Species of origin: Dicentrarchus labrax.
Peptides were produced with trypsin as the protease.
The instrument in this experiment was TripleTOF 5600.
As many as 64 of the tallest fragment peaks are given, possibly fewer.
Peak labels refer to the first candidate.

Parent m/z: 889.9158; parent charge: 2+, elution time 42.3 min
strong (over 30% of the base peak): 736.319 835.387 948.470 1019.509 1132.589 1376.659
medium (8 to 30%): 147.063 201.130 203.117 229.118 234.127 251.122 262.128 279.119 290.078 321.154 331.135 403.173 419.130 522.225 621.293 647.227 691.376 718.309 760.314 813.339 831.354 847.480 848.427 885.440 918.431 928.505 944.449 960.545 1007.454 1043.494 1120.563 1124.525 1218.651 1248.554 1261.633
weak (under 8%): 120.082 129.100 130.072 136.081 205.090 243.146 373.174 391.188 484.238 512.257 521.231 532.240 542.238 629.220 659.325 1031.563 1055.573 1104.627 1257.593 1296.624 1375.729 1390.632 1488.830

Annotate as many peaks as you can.
229.12 [b2], 373.17 [y3-H2O], 391.19 [y3], 522.23 [y4], 621.29 [y5], 629.22 [b5-H2O], 647.23 [b5], 718.31 [y6-H2O], 736.32 [y6], 760.31 [b6], 813.34 [b7-H2O], 831.35 [b7], 835.39 [y7], 944.45 [b8], 948.47 [y8], 1019.51 [y9], 1043.49 [b9], 1132.59 [y10], 1257.59 [b11], 1261.63 [y11], 1376.66 [y12]

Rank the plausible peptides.
DLC[+71.0371]DELALVDVMEDK
P(correct): 99%

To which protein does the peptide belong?
L-lactate dehydrogenase (ldha, A0A8C4EFY2), residues 51 to 65.